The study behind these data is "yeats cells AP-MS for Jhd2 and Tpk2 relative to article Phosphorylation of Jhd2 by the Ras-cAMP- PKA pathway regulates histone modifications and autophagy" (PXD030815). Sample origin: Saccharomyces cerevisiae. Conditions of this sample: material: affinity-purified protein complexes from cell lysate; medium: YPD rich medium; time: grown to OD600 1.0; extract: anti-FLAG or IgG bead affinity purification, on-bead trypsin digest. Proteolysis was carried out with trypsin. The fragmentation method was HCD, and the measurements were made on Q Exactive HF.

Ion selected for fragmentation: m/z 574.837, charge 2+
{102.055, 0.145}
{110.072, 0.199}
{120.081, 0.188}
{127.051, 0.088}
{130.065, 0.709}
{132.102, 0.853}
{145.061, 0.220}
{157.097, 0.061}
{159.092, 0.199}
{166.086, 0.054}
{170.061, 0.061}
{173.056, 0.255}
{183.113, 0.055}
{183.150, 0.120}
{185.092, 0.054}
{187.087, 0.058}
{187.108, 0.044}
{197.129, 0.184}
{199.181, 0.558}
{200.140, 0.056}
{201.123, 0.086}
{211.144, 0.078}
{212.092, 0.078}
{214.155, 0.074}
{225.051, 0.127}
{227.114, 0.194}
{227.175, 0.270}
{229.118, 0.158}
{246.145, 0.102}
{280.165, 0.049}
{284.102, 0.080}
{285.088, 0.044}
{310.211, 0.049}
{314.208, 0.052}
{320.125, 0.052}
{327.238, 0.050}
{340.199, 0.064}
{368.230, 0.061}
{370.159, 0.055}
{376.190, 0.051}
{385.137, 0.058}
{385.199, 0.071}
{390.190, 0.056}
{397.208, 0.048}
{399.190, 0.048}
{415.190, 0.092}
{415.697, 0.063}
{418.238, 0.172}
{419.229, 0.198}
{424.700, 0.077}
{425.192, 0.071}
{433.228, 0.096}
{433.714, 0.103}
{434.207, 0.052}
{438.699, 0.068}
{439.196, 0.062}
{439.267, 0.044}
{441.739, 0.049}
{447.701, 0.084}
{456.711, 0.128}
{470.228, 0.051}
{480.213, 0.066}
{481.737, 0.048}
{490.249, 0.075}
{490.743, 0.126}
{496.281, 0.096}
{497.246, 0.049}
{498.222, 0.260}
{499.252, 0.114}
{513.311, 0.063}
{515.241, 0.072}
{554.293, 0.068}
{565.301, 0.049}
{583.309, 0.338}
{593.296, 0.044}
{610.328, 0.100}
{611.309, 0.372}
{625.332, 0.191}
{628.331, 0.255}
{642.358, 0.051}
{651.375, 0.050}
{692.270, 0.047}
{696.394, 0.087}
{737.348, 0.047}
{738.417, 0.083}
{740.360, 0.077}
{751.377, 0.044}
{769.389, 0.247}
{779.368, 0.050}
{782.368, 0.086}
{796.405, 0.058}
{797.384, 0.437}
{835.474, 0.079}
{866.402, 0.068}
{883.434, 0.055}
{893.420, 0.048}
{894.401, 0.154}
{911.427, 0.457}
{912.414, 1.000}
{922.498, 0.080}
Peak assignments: imm. H 110.072 | a2 199.181 | y2 227.114 | b2 227.175 | b3 314.208 | y3 340.199 | y8(2+) 418.238 | y4 439.267 | y5 554.293 | y6 625.332 | y7 738.417 | y8 835.474 | y9 922.498
Putative IDs:
1. LLSPLADVLHA, 98%
Molecular formula: C53H89N13O15; Monoisotopic mass: 1147.6601 Da; Bonds covered: 8 of 10; Source protein: Probable electron transfer flavoprotein subunit alpha, mitochondrial (AIM45, Q12480); Location: 243-253; Taxon: Saccharomyces cerevisiae; Measured neutral mass: 1147.659 Da; Termini: one end was not made by the enzyme; Residues whose order the peaks leave open: H10-A11